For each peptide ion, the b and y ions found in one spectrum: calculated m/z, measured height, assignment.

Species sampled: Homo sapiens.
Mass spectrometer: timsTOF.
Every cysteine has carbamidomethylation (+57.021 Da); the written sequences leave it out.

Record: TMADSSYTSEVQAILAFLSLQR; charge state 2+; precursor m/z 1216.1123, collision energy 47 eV
416.262(678) <y3>;503.294(804) <y4>;506.192(879) <b5>;616.378(999) <y5>;
756.287(344) <b7>;763.446(511) <y6>;834.483(373) <y7>;944.367(207) <b9>;
947.567(190) <y8>;1060.651(235) <y9>;1073.409(264) <b10>;1371.573(281) <b13>;
1484.657(230) <b14>

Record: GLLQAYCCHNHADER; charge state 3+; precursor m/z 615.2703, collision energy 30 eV
284.197(400) <b3>;304.162(523) <y2>;483.293(885) <b5>;490.226(400) <y4>;
599.727(666) <y9^2+>;627.284(333) <y5>;681.259(733) <y10^2+>;716.778(714) <y11^2+>;
741.327(657) <y6>;770.825(390) <b13^2+>;780.807(485) <y12^2+>;837.349(999) <y13^2+>

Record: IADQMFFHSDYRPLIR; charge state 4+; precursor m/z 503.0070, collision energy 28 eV
300.155(342) <b3>;409.256(926) <y6^2+>;428.214(286) <b4>;466.769(310) <y7^2+>;
498.340(237) <y4>;510.285(184) <y8^2+>;578.815(999) <y9^2+>;652.349(926) <y10^2+>;
725.883(362) <y11^2+>;756.340(172) <b12^2+>;791.403(403) <y12^2+>;817.504(213) <y6>;
855.433(245) <y13^2+>;861.409(666) <b14^2+>;912.946(225) <y14^2+>;1019.563(137) <y8>

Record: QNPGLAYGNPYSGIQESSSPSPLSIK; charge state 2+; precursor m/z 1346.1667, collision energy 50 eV
397.183(595) <b4>;581.304(411) <b6>;828.483(999) <y8>;915.432(392) <b9>;
1429.753(398) <y14>

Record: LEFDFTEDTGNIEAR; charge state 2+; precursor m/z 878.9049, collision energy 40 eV
246.156(539) <y2>;375.199(749) <y3>;390.202(570) <b3>;505.229(804) <b4>;
602.326(507) <y5>;652.298(460) <b5>;659.347(663) <y6>;753.345(359) <b6>;
760.395(773) <y7>;875.422(882) <y8>;882.388(663) <b7>;997.415(343) <b8>;
1004.464(390) <y9>;1098.463(437) <b9>;1105.512(999) <y10>;1252.580(258) <y11>;
1367.607(874) <y12>;1514.676(539) <y13>

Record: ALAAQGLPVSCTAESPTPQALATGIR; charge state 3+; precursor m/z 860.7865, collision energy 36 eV
327.203(935) <b4>;345.224(799) <y3>;446.272(384) <y4>;455.261(559) <b5>;
463.775(647) <y9^2+>;512.283(735) <b6>;517.309(599) <y5>;562.825(879) <y11^2+>;
606.341(999) <y12^2+>;625.367(831) <b7>;630.393(767) <y6>;670.862(783) <y13^2+>;
701.430(416) <y7>;722.420(480) <b8>;821.488(567) <b9>;829.489(759) <y8>;
908.520(512) <b10>;926.542(567) <y9>;978.496(631) <y19^2+>;1027.589(272) <y10>;
1063.549(983) <y21^2+>;1068.551(599) <b11>;1124.642(543) <y11>;1169.598(240) <b12>;
1198.616(599) <y24^2+>;1369.678(368) <b14>;1456.710(576) <b15>;1654.811(296) <b17>

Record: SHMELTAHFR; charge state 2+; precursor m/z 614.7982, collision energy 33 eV
356.139(553) <b3>;485.181(999) <b4>;530.283(242) <y4>;598.265(749) <b5>;
631.331(787) <y5>;744.415(515) <y6>;873.458(863) <y7>;1004.498(772) <y8>

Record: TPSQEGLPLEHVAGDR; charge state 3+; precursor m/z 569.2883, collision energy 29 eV
286.140(401) <b3>;347.167(444) <y3>;392.191(468) <y7^2+>;414.198(610) <b4>;
418.204(429) <y4>;497.259(393) <y9^2+>;517.273(531) <y5>;543.241(543) <b5>;
553.801(197) <y10^2+>;582.312(362) <y11^2+>;595.296(468) <b11^2+>;600.262(271) <b6>;
644.830(437) <b12^2+>;646.833(543) <y12^2+>;654.332(236) <y6>;710.863(409) <y13^2+>;
713.346(283) <b7>;754.379(519) <y14^2+>;783.374(570) <y7>;810.399(999) <b8>;
896.458(197) <y8>;923.483(177) <b9>;993.511(271) <y9>;1052.526(484) <b10>;
1163.617(236) <y11>

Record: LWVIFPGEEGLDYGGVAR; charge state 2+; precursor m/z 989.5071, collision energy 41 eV
300.171(649) <b2>;399.239(796) <b3>;402.246(130) <y4>;459.267(258) <y5>;
512.323(491) <b4>;622.331(242) <y6>;659.392(999) <b5>;737.358(271) <y7>;
756.444(255) <b6>;813.466(106) <b7>;850.442(125) <y8>;907.463(130) <y9>;
942.508(119) <b8>;1036.506(201) <y10>;1071.551(130) <b9>;1128.572(149) <b10>;
1165.548(119) <y11>;1222.570(155) <y12>;1241.656(171) <b11>;1319.623(959) <y13>;
1466.691(155) <y14>;1579.775(141) <y15>;1678.844(168) <y16>

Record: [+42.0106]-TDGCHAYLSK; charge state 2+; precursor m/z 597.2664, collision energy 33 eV
234.145(513) <y2>;259.092(400) <b2>;316.114(390) <b3>;347.229(390) <y3>;
476.145(263) <b4>;510.292(872) <y4>;581.329(445) <y5>;613.203(999) <b5>;
684.241(608) <b6>;718.388(304) <y6>;847.304(659) <b7>;878.419(359) <y7>;
935.440(718) <y8>;960.388(191) <b8>;1047.420(313) <b9>;1050.467(340) <y9>